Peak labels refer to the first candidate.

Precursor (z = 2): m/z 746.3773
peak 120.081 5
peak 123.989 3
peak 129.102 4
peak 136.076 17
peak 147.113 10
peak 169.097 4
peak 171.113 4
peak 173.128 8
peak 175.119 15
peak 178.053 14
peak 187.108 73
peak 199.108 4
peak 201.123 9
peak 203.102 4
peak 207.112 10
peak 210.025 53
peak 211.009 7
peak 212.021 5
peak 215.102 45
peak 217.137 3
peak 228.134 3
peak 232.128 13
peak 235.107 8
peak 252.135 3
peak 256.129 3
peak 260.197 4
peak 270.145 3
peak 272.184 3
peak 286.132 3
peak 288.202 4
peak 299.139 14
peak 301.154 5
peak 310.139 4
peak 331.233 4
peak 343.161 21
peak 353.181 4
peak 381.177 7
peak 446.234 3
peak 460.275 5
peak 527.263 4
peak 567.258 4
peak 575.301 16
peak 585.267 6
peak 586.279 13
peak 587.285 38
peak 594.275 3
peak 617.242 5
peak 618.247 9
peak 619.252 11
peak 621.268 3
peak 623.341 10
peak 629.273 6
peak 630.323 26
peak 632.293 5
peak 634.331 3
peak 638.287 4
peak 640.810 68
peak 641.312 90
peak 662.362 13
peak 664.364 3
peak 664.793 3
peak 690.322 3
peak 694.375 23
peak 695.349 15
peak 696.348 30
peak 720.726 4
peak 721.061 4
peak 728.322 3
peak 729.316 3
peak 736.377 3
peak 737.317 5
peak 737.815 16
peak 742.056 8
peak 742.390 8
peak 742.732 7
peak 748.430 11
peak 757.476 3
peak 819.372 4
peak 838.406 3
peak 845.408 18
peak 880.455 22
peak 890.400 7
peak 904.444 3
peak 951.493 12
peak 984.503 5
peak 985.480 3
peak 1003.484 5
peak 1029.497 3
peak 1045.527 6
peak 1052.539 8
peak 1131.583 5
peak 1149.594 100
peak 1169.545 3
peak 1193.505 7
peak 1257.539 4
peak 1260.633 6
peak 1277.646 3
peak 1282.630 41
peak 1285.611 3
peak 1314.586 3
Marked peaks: 129.102 [y1-H2O]; 136.076 [Imm-Y]; 147.113 [y1]; 187.108 [a2]; 215.102 [b2]; 252.135 [internal PTA-H2O]; 260.197 [y2]; 270.145 [internal PTA]; 331.233 [y3]; 343.161 [b3]; 460.275 [y4]; 527.263 [internal PTAWA]; 575.301 [y10++]; 623.341 [y5]; 630.323 [y11-H2O++]; 690.322 [internal PTAWAY]; 694.375 [y6]; 880.455 [y7]; 951.493 [y8]; 1052.539 [y9]; 1131.583 [y10-H2O]; 1149.594 [y10]; 1260.633 [y11-NH3]; 1277.646 [y11]
What it could be:
#1 DVQPTAWAYEALK - 0.99
Mods: none
Chemical formula: C69H102N16O21
Theoretical neutral mass: 1490.7405 Da
Mass error: -0.3 ppm
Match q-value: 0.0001

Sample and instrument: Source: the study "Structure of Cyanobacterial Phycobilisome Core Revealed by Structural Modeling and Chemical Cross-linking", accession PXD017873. Material from Synechocystis sp. PCC 6803 substr. GT-S was analysed. The study aims to model the structure of the cyanobacterial phycobilisome core and its coupling to the photosystems. Isolated phycobilisome core preparations were cross-linked with an isotope-coded cross-linker, and the cross-links were identified by mass spectrometry. The cross-link restraints were combined with homology modeling. Phycobilisome core was cross-linked with BS3-H12/D12 (10-, 50- or 100-fold excess), quenched with Tris, desalted and acetone precipitated. It was reduced with TCEP, alkylated with iodoacetamide and digested with Lys-C and trypsin, then analysed by LC-MS/MS on a Q Exactive HF. The sample: treatment: BS3 chemical cross-linking. The protease here was trypsin. These spectra were measured on Q Exactive HF.